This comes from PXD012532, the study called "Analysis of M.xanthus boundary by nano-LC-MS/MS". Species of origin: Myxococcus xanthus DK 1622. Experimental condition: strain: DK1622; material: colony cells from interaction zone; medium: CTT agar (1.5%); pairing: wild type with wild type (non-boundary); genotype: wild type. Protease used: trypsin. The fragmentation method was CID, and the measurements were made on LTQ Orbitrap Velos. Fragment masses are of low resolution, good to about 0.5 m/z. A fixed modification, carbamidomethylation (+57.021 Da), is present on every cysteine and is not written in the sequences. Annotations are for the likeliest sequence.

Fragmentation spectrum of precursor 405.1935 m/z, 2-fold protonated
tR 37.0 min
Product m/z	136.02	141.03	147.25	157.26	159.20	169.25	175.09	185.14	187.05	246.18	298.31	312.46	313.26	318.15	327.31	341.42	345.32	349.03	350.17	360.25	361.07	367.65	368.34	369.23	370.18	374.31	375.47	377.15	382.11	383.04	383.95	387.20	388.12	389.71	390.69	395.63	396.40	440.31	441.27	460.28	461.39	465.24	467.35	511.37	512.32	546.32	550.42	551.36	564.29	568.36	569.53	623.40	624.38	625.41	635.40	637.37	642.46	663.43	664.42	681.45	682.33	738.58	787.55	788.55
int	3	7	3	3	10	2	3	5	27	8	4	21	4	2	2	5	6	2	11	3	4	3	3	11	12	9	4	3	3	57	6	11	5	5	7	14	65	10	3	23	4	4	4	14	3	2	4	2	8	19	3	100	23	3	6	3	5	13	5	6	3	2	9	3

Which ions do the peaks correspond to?
136.02 immonium Y
159.20 a2
175.09 y1
187.05 b2
246.18 y2
312.46 y5^2
327.31 y3-H2O
345.32 y3
350.17 b3
396.40 p-H2O^2
460.28 y4
461.39 y4 M+1
465.24 b4
546.32 b5-H2O
564.29 b5
623.40 y5
624.38 y5 M+1
635.40 b6

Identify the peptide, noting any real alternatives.
GEYDVAR
Reliability: 99%

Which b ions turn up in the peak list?
b2, b3, b4, b5 and b6.

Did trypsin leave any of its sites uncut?
Count: 0.

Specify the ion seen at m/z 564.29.
Assignment for m/z 564.29: b5, i.e. the first 5 residues (GEYDV), charge 1+.

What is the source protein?
MotA/TolQ/ExbB proton channel family protein (MXAN_6483, Q1CYB8), residues 73 to 79.